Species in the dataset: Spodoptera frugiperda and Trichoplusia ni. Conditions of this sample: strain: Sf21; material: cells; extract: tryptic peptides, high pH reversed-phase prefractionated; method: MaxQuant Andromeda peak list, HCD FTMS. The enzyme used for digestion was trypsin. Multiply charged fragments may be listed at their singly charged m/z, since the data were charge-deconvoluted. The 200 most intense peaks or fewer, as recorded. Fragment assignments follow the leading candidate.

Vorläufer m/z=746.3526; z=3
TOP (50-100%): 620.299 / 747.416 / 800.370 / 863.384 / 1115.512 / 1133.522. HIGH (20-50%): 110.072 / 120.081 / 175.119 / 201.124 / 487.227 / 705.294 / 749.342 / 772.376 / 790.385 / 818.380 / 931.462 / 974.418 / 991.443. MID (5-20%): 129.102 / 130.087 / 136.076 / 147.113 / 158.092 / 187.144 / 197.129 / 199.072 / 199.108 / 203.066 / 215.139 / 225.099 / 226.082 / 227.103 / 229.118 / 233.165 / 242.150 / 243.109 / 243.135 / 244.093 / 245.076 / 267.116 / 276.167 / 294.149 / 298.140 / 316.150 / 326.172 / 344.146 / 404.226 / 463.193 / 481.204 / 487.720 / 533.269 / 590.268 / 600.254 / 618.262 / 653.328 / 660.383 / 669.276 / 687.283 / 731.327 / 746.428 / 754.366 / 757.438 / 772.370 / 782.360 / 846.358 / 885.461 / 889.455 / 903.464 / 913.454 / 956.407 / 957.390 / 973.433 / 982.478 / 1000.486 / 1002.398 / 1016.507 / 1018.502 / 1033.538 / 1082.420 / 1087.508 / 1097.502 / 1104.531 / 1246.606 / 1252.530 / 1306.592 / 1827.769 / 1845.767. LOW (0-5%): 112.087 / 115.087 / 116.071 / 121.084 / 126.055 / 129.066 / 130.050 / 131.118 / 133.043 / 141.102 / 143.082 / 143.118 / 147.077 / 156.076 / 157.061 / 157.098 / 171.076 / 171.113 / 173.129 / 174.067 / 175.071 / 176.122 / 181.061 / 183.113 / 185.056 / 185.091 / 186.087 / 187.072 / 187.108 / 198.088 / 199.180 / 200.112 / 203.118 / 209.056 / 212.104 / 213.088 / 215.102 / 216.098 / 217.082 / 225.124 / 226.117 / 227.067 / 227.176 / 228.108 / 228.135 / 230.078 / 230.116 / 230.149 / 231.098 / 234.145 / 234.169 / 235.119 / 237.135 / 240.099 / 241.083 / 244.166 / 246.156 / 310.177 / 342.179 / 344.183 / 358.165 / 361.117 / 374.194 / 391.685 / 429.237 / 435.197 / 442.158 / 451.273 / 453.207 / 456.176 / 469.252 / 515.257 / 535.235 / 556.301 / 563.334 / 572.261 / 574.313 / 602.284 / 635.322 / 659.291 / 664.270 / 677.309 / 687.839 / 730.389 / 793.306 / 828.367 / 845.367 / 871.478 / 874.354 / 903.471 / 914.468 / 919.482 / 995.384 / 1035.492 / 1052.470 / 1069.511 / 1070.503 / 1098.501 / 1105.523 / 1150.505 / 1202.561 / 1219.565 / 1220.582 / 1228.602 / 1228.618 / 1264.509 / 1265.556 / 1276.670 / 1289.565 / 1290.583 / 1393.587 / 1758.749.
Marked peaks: 175.119 -> y1 +R | 276.167 -> y2 +T | 404.226 -> y3 +Q | 533.269 -> y4 +E | 620.299 -> y5 +S | 749.342 -> y6 +E | 863.384 -> y7 +N | 991.443 -> y8 +Q | 1104.531 -> y9 +L | 1219.565 -> y10 +D | 1306.592 -> y11 +S | 245.076 -> b2 +ED | 344.146 -> b3 +V | 481.204 -> b4 +H | 618.262 -> b5 +H | 705.294 -> b6 +S | 818.380 -> b7 +I | 931.462 -> b8 +I | 1018.502 -> b9 +S | 1133.522 -> b10 +D | 1246.606 -> b11 +L | 687.839 -> b12++ +Q | 158.092 -> y1-NH3 | 515.257 -> y4-H2O | 602.284 -> y5-H2O | 731.327 -> y6-H2O | 845.367 -> y7-H2O | 846.358 -> y7-NH3 | 973.433 -> y8-H2O | 974.418 -> y8-NH3 | 1087.508 -> y9-NH3 | 1289.565 -> y11-NH3 | 227.067 -> b2-H2O | 463.193 -> b4-H2O | 600.254 -> b5-H2O | 687.283 -> b6-H2O | 800.370 -> b7-H2O | 913.454 -> b8-H2O | 1000.486 -> b9-H2O | 1115.512 -> b10-H2O | 1228.602 -> b11-H2O | 217.082 -> a2 | 316.150 -> a3 | 453.207 -> a4 | 590.268 -> a5 | 790.385 -> a7 | 903.471 -> a8 | 1105.523 -> a10 | 173.129 -> internal SI-CO | 175.071 -> internal SD-CO | 183.113 -> internal SI-H2O | 185.056 -> internal SD-H2O | 187.108 -> internal DV-CO | 199.180 -> internal II-CO | 201.124 -> internal SI | 203.066 -> internal SD | 215.102 -> internal DV | 216.098 -> internal NE-CO | 225.099 -> internal HS | 226.082 -> internal NE-H2O | 227.176 -> internal II | 229.118 -> internal DL | 237.135 -> internal VH | 242.150 -> internal LQ | 243.109 -> internal QN | 244.093 -> internal NE | 374.194 -> internal VHH | 429.237 -> internal IISD | 110.072 -> imm(H) | 112.087 -> imm(R-NH3) | 176.122 -> y1 isotope
Peptide: EDVHHSIISDLQNESEQTR
Confidence in the match: 0.99
Modified residues: none
Intensity explained: 62%
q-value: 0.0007
Measured neutral mass: 2236.036 Da
Order taken from the database: E1-D2